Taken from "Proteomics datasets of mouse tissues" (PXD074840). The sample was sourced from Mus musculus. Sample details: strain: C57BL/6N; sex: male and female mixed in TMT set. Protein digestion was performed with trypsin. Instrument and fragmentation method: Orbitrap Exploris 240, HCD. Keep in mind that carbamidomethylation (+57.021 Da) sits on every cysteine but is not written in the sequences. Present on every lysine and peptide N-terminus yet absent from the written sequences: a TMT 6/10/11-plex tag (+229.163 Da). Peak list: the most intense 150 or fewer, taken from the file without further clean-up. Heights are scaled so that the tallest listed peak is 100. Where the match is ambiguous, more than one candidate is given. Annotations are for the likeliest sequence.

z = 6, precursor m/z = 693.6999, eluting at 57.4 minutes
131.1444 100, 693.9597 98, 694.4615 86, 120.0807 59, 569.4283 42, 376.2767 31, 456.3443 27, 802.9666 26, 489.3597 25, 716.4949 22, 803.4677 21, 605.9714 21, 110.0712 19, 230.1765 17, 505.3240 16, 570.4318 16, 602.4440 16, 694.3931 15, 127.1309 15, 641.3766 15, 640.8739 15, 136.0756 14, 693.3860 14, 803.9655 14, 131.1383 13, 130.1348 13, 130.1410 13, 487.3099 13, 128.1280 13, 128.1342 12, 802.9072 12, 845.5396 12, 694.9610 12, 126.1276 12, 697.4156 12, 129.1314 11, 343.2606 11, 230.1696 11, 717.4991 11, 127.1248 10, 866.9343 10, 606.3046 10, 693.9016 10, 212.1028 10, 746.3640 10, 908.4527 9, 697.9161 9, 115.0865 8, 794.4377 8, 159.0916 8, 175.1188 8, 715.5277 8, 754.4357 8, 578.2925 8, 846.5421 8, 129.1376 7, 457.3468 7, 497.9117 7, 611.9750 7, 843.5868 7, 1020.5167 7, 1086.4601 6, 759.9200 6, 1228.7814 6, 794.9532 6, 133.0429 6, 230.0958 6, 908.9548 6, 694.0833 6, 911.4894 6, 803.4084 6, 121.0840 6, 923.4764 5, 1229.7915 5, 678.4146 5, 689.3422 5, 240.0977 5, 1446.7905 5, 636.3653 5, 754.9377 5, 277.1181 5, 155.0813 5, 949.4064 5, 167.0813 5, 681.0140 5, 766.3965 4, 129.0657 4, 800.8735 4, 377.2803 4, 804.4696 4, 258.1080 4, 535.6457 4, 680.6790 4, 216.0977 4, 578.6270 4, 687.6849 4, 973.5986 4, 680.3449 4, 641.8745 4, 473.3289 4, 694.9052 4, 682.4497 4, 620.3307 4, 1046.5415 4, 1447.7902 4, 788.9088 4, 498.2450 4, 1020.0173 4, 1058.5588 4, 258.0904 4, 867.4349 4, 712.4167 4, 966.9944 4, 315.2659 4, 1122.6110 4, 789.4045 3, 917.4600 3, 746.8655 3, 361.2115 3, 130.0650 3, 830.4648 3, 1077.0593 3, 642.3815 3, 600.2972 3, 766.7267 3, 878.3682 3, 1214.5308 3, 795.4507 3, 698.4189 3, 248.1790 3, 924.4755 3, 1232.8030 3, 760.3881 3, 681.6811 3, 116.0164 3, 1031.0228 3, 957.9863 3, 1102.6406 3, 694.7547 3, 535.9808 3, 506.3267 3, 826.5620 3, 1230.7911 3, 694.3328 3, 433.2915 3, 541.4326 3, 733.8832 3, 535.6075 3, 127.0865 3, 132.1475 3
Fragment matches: 376.2767 y1+ +K | 505.3240 y2+ +E | 636.3653 y3+ +M | 794.4377 y5+ +TG | 923.4764 y6+ +E | 640.8739 y7++ +K | 697.4156 y8++ +L | 754.4357 y9++ +N | 802.9666 y10++ +P | 535.6457 y10+++ | 343.2606 b1+ +I | 456.3443 b2+ +I | 569.4283 b3+ +I | 716.4949 b4+ +F | 845.5396 b5+ +E | 973.5986 b6+ +Q | 1102.6406 b7+ +E | 1020.0173 b15++ | 680.3449 b15+++ | 487.3099 y2-H2O+ | 315.2659 a1+ | 541.4326 a3+ | 127.0865 internal GP-CO | 155.0813 internal GP | 212.1028 internal PN | 230.0958 internal PC-CO | 240.0977 internal EQ-H2O | 258.0904 internal PC | 258.1080 internal EQ | 277.1181 internal FE | 682.4497 internal PNLK | 110.0712 Imm-H | 120.0807 Imm-F | 133.0429 Imm-C(cam) | 126.1276 reporter ion | 127.1248 reporter ion | 127.1309 reporter ion | 128.1280 reporter ion | 128.1342 reporter ion | 129.1314 reporter ion | 129.1376 reporter ion | 130.1348 reporter ion | 130.1410 reporter ion | 131.1383 reporter ion | 131.1444 reporter ion | 121.0840 Imm-F iso1 | 132.1475 reporter ion iso1 | 377.2803 y1+ iso1 | 457.3468 b2+ iso1 | 506.3267 y2+ iso1 | 535.9808 y10+++ iso1 | 570.4318 b3+ iso1 | 641.3766 y7++ iso1 | 641.8745 y7++ iso2 | 642.3815 y7++ iso3 | 680.6790 b15+++ iso1 | 681.0140 b15+++ iso2 | 697.9161 y8++ iso1 | 698.4189 y8++ iso2 | 717.4991 b4+ iso1 | 754.9377 y9++ iso1 | 803.4677 y10++ iso1 | 803.9655 y10++ iso2 | 804.4696 y10++ iso3 | 846.5421 b5+ iso1 | 924.4755 y6+ iso1 | 1020.5167 b15++ iso1
Top candidate: IIIFEQENFQGHSHELSGPCPNLKETGMEK
Match confidence: fairly confident
Formula: C175[13C]12H293N44[15N]3O55S2
Calculated mass: 4156.1330 Da
Matched intensity: 54%
Cleavages seen: 17 of 29
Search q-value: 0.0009
Protein: Beta-crystallin B2 (Crybb2, P62696)
Position in protein: 19-48
Organism: Mus musculus
Measured neutral mass: 4156.156 Da